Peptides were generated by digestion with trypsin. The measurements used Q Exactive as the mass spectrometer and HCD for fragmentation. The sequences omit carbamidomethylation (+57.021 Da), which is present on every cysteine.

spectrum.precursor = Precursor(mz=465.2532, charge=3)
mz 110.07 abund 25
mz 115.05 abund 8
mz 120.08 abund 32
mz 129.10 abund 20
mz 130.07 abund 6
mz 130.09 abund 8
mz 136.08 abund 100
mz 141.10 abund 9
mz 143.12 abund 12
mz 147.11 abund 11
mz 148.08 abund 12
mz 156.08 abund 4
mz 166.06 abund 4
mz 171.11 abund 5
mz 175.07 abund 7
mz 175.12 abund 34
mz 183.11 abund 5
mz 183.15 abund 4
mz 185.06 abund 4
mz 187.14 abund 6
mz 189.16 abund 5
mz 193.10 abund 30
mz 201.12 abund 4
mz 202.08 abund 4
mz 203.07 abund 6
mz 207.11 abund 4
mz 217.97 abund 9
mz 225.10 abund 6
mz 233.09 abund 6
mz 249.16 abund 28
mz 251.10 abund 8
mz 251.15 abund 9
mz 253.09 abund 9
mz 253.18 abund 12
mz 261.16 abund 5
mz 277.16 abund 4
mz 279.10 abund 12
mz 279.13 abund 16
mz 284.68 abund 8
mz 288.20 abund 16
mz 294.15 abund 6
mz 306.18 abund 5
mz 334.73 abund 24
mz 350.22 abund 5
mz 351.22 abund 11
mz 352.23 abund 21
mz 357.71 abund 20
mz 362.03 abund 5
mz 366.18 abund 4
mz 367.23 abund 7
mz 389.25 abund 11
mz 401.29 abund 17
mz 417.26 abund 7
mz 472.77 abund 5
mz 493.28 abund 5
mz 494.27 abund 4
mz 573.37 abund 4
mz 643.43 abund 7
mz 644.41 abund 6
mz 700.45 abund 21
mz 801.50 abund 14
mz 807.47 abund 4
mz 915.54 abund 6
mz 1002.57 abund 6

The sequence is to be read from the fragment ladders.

The precursor sits at m/z 465.2532 with charge 3+, so the neutral mass is 1392.738 Da.

y ladder from the C-terminus, baseline water + proton = 19.018:
y1 175.12: +156.10 = R
y2 288.20: +113.08 = L/I
y3 401.29: +113.09 = L/I
y? 643.43: +242.14 = tentatively E + L/I, or K + N, order unknown
y? 700.45: +57.02 = G
y? 801.50: +101.05 = T
y? 915.54: +114.04 = N
y? 1002.57: +87.03 = S
Subtract the last y ion from the whole peptide (MH+): 391.18 = an unread stretch

Together the steps give <gap 391.18>SNTG<gap 242.14>LLR, with each open stretch written as its mass. Leu and Ile weigh the same, so both are written L.

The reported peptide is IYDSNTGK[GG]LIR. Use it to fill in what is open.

- IYD: calculated 391.174, observed 391.18
- K[GG]: calculated 242.138, observed 242.14
Whole peptide: calculated 1392.736 Da, measured 1392.738.

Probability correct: 0.99
Peak labels: 136.08 = Imm-Y | 175.12 = y1 | 249.16 = a2 | 277.16 = b2 | 288.20 = y2 | 401.29 = y3 | 493.28 = y8-NH3²⁺ | 643.43 = y4 | 700.45 = y5 | 801.50 = y6 | 915.54 = y7 | 1002.57 = y8